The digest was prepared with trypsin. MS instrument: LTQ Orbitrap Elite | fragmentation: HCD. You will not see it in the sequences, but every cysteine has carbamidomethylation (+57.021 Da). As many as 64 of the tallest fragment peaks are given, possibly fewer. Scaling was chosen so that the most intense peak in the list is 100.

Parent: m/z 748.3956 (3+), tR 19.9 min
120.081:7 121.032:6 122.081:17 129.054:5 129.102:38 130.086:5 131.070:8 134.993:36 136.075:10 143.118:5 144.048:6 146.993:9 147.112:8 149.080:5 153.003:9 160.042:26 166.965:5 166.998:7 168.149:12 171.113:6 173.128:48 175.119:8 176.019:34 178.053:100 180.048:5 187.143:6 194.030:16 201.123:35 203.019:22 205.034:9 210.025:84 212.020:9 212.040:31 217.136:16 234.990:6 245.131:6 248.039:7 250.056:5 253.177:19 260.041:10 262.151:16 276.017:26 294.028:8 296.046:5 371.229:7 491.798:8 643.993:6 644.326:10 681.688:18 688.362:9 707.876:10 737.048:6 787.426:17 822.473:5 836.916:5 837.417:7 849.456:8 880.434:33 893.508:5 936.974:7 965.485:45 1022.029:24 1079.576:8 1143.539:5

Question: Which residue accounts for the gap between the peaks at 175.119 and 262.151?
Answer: The difference is 87.032, which corresponds to serine (S), residue mass 87.032.

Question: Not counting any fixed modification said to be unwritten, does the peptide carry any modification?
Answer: No modifications to list.

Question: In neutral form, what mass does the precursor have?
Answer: Take the m/z, subtract 1.00728, multiply what remains by 3, and you get 2242.165 Da.

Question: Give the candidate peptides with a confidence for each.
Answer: SLLGLSEEKRPMDVPTVESR
Reliability: 99%
Other candidates: none in contention

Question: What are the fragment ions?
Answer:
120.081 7 unknown
121.032 6 unknown
122.081 17 unknown
129.054 5 unknown
129.102 38 unknown
130.086 5 unknown
131.070 8 unknown
134.993 36 unknown
136.075 10 unknown
143.118 5 unknown
144.048 6 unknown
146.993 9 unknown
147.112 8 unknown
149.080 5 unknown
153.003 9 unknown
160.042 26 unknown
166.965 5 unknown
166.998 7 unknown
168.149 12 unknown
171.113 6 unknown
173.128 48 a2+
175.119 8 y1+
176.019 34 unknown
178.053 100 unknown
180.048 5 unknown
187.143 6 unknown
194.030 16 unknown
201.123 35 b2+
203.019 22 unknown
205.034 9 unknown
210.025 84 unknown
212.020 9 unknown
212.040 31 unknown
217.136 16 unknown
234.990 6 unknown
245.131 6 unknown
248.039 7 unknown
250.056 5 unknown
253.177 19 unknown
260.041 10 unknown
262.151 16 y2+
276.017 26 unknown
294.028 8 unknown
296.046 5 unknown
371.229 7 b4+
491.798 8 unknown
643.993 6 y17+++
644.326 10 y17+++ isotope
681.688 18 y18+++
688.362 9 y6+
707.876 10 y12++
737.048 6 unknown
787.426 17 y7+
822.473 5 unknown
836.916 5 y14++
837.417 7 y14++ isotope
849.456 8 unknown
880.434 33 y15++
893.508 5 unknown
936.974 7 y16++
965.485 45 y17++
1022.029 24 y18++
1079.576 8 unknown
1143.539 5 unknown